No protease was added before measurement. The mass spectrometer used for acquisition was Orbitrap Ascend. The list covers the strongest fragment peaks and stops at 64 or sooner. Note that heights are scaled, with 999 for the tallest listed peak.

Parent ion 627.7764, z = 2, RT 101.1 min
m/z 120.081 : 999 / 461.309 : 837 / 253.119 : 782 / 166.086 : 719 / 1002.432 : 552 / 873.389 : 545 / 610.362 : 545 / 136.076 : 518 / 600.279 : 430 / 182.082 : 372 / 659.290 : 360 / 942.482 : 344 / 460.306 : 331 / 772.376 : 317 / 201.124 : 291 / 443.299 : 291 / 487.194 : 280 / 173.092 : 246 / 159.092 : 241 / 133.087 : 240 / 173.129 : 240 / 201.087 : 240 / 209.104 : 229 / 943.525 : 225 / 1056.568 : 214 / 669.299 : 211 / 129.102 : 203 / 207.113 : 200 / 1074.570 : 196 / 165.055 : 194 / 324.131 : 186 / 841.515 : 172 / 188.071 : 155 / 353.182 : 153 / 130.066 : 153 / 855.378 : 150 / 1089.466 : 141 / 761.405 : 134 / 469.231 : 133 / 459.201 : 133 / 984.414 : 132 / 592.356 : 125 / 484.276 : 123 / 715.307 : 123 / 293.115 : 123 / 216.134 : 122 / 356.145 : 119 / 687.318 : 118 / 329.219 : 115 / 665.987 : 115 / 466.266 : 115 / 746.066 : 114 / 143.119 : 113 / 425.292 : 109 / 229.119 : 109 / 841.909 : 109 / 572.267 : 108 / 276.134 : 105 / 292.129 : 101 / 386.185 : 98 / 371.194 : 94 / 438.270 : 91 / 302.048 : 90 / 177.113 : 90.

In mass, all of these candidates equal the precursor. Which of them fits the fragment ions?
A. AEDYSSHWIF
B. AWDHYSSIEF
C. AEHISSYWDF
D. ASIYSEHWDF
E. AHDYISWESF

AHDYISWESF, labeled E.

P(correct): 99%
Fragment ions: 120.081 is imm(F), 136.076 is imm(Y), 159.092 is imm(W), 166.086 is y1+, 173.129 is IS-CO internal, 201.124 is IS internal, 209.104 is b2+, 253.119 is y2+, 324.131 is b3+, 459.201 is a4+, 487.194 is b4+, 600.279 is b5+, 669.299 is b6-H2O+, 687.318 is b6+, 855.378 is b7-H2O+, 873.389 is b7+, 984.414 is b8-H2O+, 1002.432 is b8+, 1089.466 is b9+
Probably co-isolated: EAIGIISKMMY (2+), giving 182.082 is y1+, 201.087 is b2+, 371.194 is b4+, 484.276 is b5+, 659.290 is y5+, 772.376 is y6+, 942.482 is y8+, 943.525 is b9+, 1074.570 is b10+